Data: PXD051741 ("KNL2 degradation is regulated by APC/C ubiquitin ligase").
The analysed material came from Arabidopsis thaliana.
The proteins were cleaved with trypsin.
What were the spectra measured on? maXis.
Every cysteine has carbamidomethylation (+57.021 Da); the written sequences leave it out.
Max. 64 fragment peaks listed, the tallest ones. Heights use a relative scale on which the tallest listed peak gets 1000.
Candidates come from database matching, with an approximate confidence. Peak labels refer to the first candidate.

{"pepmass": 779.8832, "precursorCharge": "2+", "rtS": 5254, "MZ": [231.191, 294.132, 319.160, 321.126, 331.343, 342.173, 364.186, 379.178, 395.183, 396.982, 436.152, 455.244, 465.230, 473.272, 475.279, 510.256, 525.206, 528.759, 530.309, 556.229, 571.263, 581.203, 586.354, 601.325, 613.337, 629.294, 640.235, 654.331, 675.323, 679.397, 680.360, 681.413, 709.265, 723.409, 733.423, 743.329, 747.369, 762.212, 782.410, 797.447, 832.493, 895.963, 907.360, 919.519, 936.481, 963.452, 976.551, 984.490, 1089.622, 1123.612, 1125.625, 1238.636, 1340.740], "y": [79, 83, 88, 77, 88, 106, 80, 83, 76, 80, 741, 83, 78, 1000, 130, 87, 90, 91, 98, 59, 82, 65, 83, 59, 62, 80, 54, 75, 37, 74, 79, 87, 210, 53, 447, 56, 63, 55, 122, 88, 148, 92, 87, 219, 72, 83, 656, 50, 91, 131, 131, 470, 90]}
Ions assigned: 473.272: y_5; 586.354: y_6; 733.423: y_7; 832.493: y_8; 919.519: y_9; 976.551: y_10; 1123.612: y_11; 1238.636: y_12; 321.126: b_2; 436.152: b_3; 640.235: b_5; 709.265: b_6-18
Ranking:
1. [Delta:H(2)C(2)]-FM[Oxidation]DFGSVFLPSAAK (high)
Modifications: an acetaldehyde adduct on the N-terminus and oxidation on M2
Explained intensity: 56%
Bonds covered: 8 of 13
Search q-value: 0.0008
Residues whose order the peaks leave open: F1-M2, P10-K14